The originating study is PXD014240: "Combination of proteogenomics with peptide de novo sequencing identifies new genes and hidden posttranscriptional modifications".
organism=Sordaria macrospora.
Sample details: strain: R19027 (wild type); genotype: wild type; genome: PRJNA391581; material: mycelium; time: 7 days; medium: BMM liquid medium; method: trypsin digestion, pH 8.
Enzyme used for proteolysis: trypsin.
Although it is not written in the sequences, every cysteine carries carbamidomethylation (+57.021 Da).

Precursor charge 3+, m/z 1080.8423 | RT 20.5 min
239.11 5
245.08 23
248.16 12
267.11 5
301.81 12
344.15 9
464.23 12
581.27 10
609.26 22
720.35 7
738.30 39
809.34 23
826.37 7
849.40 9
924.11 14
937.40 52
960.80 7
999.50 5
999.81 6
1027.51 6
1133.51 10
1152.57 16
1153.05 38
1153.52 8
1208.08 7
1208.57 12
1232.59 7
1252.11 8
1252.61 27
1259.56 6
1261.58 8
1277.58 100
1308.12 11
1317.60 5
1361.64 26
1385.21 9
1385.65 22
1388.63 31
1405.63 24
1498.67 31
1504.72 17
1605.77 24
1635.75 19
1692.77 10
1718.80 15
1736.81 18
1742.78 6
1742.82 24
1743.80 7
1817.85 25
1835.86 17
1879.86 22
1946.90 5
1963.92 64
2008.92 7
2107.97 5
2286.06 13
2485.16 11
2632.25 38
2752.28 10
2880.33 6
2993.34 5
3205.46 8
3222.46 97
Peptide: DEVQHEAQPVVEHHTVQPTTEEQQSETK
Conf.: secure
Other contenders: none
Mods: none
Chemical formula: C135H210N40O53
Theoretical neutral mass: 3239.4967 Da
Error: +2.6 ppm
Bonds covered: 18 of 27
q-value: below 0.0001
Taxon: Sordaria macrospora
What each peak is:
  239.11 HT internal
  245.08 b2
  248.16 y2
  267.11 HE internal
  344.15 b3
  464.23 y4
  581.27 a5
  609.26 b5
  720.35 y6
  738.30 b6
  809.34 b7
  849.40 y7
  937.40 b8
  1133.51 b10
  1152.57 y20(2+)
  1208.08 y21-NH3(2+)
  1232.59 b11
  1252.11 y22(2+)
  1259.56 y11-H2O
  1277.58 y11
  1308.12 y23-NH3(2+)
  1361.64 b12
  1388.63 y12-NH3
  1405.63 y12
  1498.67 b13
  1504.72 y13
  1605.77 y14
  1635.75 b14
  1718.80 b15-H2O
  1736.81 b15
  1742.82 y15
  1817.85 b16-H2O
  1835.86 b16
  1879.86 y16
  1946.90 b17-NH3
  1963.92 b17
  2008.92 y17
  2107.97 y18
  2485.16 y22-H2O
  2632.25 y23
  2752.28 y24-NH3
  2880.33 y25-NH3
  2993.34 b26